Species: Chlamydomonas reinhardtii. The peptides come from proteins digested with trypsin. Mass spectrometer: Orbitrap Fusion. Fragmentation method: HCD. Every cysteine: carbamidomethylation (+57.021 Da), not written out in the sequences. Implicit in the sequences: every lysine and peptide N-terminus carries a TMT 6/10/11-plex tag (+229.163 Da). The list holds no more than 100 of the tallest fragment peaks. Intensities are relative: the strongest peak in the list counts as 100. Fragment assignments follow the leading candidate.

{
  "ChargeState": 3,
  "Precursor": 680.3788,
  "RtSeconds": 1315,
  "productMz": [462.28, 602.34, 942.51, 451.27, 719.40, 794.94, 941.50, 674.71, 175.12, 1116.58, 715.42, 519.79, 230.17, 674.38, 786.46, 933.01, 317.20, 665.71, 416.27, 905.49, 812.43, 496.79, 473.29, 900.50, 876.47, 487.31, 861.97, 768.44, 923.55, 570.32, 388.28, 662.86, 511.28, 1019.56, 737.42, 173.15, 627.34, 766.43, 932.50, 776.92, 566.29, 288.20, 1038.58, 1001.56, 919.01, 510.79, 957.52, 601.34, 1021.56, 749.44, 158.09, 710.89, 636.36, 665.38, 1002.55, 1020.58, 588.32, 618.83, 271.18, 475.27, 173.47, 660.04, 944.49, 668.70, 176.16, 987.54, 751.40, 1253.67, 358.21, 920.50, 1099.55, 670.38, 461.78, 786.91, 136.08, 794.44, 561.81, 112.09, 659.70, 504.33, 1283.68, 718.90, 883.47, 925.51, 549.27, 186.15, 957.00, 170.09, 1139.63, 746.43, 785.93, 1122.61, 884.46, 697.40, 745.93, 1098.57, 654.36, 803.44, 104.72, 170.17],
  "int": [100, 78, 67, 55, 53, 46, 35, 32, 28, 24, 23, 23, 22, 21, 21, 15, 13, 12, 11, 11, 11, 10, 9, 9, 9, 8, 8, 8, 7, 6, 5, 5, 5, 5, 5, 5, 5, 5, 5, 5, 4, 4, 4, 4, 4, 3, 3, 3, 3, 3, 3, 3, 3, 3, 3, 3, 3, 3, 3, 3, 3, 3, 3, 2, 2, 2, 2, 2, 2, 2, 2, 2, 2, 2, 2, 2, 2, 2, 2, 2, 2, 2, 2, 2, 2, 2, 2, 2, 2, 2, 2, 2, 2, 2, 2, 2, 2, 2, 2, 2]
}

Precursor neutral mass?
2038.115 Da. Working: subtract the proton mass 1.00728 from the m/z, then multiply by 3.

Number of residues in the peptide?
Its length is 14 residues.

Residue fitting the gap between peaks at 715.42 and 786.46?
A difference of 71.04 is observed; it matches alanine (A), residue mass 71.04.

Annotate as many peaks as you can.
112.09 is imm. R-NH3, 136.08 is imm. Y, 158.09 is y1-NH3, 175.12 is y1, 230.17 is cleaved tag, 271.18 is y2-NH3, 288.20 is y2, 317.20 is b1, 388.28 is a2, 416.27 is b2, 451.27 is y3, 462.28 is y5++, 473.29 is int(N(deam)K), 487.31 is b3, 510.79 is y6-H2O++, 511.28 is y6-NH3++, 519.79 is y6++, 549.27 is y4-NH3, 561.81 is y7-NH3++, 566.29 is y4, 570.32 is y7++, 588.32 is int(N(deam)KD), 602.34 is b4, 618.83 is y8-NH3++, 627.34 is y8++, 636.36 is int(KDY), 662.86 is y9++, 674.38 is p-H2O+++, 674.71 is p-NH3+++, 710.89 is y10-NH3++, 715.42 is b5, 719.40 is y10++, 737.42 is b10++, 749.44 is int(KDYL), 776.92 is y11++, 785.93 is b11-H2O++, 786.46 is b6, 794.94 is b11++, 812.43 is y12++, 861.97 is y13++, 876.47 is b12++, 883.47 is b7-NH3, 900.50 is b7, 923.55 is y5, 933.01 is b13++, 1001.56 is b8, 1020.58 is y6-H2O, 1021.56 is y6-NH3, 1038.58 is y6, 1098.57 is b9-H2O, 1099.55 is b9-NH3, 1116.58 is b9, 1122.61 is y7-NH3, 1139.63 is y7, 1253.67 is y8

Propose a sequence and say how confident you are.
{"SVADLANTN(deam)KDYLR": "99%"}